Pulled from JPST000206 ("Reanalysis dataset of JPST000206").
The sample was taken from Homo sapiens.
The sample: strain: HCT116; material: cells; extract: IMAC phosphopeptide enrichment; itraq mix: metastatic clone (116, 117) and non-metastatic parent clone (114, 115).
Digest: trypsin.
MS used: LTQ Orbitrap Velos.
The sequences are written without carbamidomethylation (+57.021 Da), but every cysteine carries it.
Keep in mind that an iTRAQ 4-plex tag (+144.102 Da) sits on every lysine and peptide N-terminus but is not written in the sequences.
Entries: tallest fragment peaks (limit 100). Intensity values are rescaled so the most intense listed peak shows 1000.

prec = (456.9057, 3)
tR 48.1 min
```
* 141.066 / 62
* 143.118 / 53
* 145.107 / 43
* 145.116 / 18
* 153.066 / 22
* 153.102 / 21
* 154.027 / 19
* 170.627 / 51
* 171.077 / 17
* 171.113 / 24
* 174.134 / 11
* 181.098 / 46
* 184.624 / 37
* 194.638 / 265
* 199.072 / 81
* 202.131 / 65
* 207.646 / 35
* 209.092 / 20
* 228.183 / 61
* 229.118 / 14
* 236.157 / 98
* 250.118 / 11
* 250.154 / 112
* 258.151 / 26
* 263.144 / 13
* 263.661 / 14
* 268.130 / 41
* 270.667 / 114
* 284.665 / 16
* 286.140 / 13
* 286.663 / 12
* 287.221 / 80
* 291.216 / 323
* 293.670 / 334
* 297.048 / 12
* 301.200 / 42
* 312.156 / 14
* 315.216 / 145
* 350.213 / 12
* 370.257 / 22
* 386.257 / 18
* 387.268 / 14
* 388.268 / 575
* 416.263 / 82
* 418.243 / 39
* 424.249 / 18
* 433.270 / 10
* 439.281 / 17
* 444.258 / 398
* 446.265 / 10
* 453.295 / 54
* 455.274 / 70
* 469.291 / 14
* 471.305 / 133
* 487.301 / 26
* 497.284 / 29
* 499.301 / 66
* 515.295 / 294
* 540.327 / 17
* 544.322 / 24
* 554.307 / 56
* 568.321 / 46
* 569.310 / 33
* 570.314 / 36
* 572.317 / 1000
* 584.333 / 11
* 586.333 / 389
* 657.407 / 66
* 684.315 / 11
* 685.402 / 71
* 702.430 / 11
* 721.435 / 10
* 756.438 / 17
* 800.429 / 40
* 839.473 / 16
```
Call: GLEAGLDT[Phospho]PK (prob. 0.99)
Molecular formula: C51[13C]6H98N13[15N]2O21P; Calculated mass: 1367.6941 Da; Precursor mass error: +0.8 ppm; Intensity explained: 76%; Bonds covered: 9 of 9; Protein: Protein phosphatase 1 regulatory subunit 29 (ELFN2, Q5R3F8); Location: 486-495; Protein's organism: Homo sapiens; Measured neutral mass: 1367.695 Da; Order not shown by the fragments: none
Peak labels: 143.12 = int(GL-CO), 171.11 = int(GL), 174.13 = a1, 194.64 = y2^2, 202.13 = b1, 229.12 = int(LD), 236.16 = y3-H3PO4^2, 286.14 = int(GLD), 287.22 = a2, 291.22 = y1, 293.67 = y4-H3PO4^2, 297.05 = int(DT[Phospho]), 315.22 = b2, 350.21 = y5-H3PO4^2, 370.26 = y2-H2O, 388.27 = y2, 416.26 = a3, 424.25 = parent-H3PO4^3, 444.26 = b3, 471.31 = y3-H3PO4, 487.30 = a4, 497.28 = b4-H2O, 515.30 = b4, 544.32 = a5, 554.31 = b5-H2O, 572.32 = b5, 586.33 = y4-H3PO4, 657.41 = a6, 684.32 = y4, 685.40 = b6, 756.44 = y6-H3PO4, 800.43 = b7